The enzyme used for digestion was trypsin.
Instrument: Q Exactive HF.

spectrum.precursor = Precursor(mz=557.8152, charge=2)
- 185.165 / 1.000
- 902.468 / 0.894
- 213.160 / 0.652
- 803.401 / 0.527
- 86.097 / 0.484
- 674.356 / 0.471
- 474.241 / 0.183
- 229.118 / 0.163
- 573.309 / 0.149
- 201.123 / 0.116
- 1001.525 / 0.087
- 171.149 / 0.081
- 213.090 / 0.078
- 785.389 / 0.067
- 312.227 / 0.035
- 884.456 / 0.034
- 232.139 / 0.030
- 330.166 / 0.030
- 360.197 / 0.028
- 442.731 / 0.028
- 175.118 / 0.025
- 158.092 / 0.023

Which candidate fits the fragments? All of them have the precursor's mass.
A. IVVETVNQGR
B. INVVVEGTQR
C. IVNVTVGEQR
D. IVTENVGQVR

IVVETVNQGR, listed as A. Matching the b and y ions to the spectrum gives 11 for A, 2 for B, 4 for C and 4 for D.

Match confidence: 99%
Ion assignments:
y1 +R	175.118
y2 +G	232.139
y3 +Q	360.197
y4 +N	474.241
y5 +V	573.309
y6 +T	674.356
y7 +E	803.401
y8 +V	902.468
y9 +V	1001.525
b2 +IV	213.160
b3 +V	312.227
y1-17	158.092
y7-18	785.389
y8-18	884.456
y8-18^2+	442.731
a2	185.165
TV internal	201.123
VE internal	229.118
VET internal	330.166
imm(L/I)	86.097